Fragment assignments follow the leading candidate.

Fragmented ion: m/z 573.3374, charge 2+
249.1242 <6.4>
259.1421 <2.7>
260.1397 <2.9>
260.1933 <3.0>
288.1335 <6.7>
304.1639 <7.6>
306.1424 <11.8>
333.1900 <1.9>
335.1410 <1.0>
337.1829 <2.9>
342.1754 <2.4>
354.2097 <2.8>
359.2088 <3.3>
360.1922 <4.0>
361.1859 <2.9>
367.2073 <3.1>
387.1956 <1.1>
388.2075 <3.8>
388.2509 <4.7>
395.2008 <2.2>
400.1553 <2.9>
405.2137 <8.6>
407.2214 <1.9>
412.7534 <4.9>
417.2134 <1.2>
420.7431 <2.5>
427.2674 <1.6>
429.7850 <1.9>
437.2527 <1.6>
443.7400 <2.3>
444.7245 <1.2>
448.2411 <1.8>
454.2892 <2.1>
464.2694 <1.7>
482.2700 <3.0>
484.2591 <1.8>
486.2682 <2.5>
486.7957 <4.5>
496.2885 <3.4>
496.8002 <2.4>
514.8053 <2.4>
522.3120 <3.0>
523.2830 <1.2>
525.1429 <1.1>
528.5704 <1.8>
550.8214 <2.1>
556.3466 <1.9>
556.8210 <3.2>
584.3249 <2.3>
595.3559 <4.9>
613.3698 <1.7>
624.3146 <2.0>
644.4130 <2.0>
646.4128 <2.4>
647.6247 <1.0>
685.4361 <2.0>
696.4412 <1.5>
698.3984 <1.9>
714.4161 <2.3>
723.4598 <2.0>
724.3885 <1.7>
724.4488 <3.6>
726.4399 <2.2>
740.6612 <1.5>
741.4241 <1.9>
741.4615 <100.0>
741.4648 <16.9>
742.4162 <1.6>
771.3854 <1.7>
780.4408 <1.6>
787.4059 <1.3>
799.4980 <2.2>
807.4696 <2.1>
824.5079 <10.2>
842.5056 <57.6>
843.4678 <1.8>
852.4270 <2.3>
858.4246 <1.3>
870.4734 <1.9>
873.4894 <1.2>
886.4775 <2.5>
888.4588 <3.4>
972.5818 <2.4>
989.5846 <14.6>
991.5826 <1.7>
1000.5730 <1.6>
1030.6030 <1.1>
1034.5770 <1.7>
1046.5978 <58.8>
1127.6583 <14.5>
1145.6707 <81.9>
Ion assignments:
249.1242  int FT
260.1933  y2+
288.1335  int GFT-H2O
304.1639  b3+
306.1424  int GFT
387.1956  b4-H2O+
388.2509  y3+
405.2137  b4+
412.7534  y7-H2O++
417.2134  int FTPA
427.2674  int K[+57.0215]QL
443.7400  b8++
482.2700  int PAK[+57.0215]Q
484.2591  b5-H2O+
514.8053  y9-H2O++
556.3466  y4-NH3+
595.3559  int PAK[+57.0215]QL
644.4130  y5+
724.4488  y6-NH3+
741.4615  y6+
824.5079  y7-H2O+
842.5056  y7+
886.4775  b8+
989.5846  y8+
1046.5978  y9+
1145.6707  parent+
Leading candidate: VGFTPAK[+57.0215]QLK
Estimated probability: 0.75
Other contenders: other [0.25]

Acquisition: The biological source of the sample is Caulobacter vibrioides NA1000. Sample details: strain: NA1000; medium: PYE. The protease used was trypsin. Note that the instrument was timsTOF Pro.